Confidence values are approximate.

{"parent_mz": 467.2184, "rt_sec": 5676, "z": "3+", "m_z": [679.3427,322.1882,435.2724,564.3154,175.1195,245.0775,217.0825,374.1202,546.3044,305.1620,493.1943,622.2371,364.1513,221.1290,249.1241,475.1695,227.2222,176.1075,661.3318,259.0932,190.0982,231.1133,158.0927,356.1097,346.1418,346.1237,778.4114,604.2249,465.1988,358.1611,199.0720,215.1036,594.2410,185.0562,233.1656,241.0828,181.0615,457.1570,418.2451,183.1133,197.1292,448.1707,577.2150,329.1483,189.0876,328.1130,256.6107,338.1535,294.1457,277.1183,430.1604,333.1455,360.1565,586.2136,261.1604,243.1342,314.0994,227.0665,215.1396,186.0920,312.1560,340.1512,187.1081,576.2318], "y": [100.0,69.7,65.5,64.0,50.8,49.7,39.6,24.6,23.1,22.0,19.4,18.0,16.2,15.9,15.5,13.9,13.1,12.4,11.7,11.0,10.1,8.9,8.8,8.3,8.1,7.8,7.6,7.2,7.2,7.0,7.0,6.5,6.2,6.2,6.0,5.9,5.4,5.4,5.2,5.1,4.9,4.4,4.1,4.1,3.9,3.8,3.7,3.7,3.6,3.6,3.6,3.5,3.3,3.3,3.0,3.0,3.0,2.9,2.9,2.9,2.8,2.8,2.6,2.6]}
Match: FTDEEVDELFR
Estimated confidence: 99%
Could also be: none
Calculated mass: 1398.6303 Da
Precursor error: +2.2 ppm
Matched intensity: 87%
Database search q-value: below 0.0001
Neutral mass: 1398.633 Da
Order not fixed by the main ion series: F1-T2
Fragment annotation: 158.0927 [y1-NH3] | 175.1195 [y1] | 187.1081 [internal-VD-CO] | 189.0876 [internal-TD-CO] | 199.0720 [internal-TD-H2O] | 215.1036 [internal-VD] | 215.1396 [internal-EL-CO] | 217.0825 [internal-TD] | 221.1290 [a2] | 227.0665 [internal-DE-H2O] | 231.1133 [b2-H2O] | 233.1656 [internal-LF-CO] | 241.0828 [internal-EE-H2O] | 243.1342 [internal-EL] | 245.0775 [internal-DE] | 249.1241 [b2] | 259.0932 [internal-EE] | 261.1604 [internal-LF] | 305.1620 [y2-NH3] | 322.1882 [y2] | 328.1130 [internal-TDE-H2O] | 340.1512 [internal-EEV-H2O] | 346.1237 [internal-TDE] | 346.1418 [b3-H2O] | 356.1097 [internal-DEE-H2O] | 358.1611 [internal-EEV] | 364.1513 [b3] | 374.1202 [internal-DEE] | 418.2451 [y3-NH3] | 435.2724 [y3] | 465.1988 [a4] | 475.1695 [internal-TDEE] | 493.1943 [b4] | 546.3044 [y4-H2O] | 564.3154 [y4] | 594.2410 [a5] | 604.2249 [b5-H2O] | 622.2371 [b5] | 661.3318 [y5-H2O] | 679.3427 [y5] | 778.4114 [y6]

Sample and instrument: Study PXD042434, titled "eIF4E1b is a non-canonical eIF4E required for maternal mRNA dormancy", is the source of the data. This sample is of Danio rerio origin. The peptides result from digestion with trypsin. Which fragmentation method? HCD.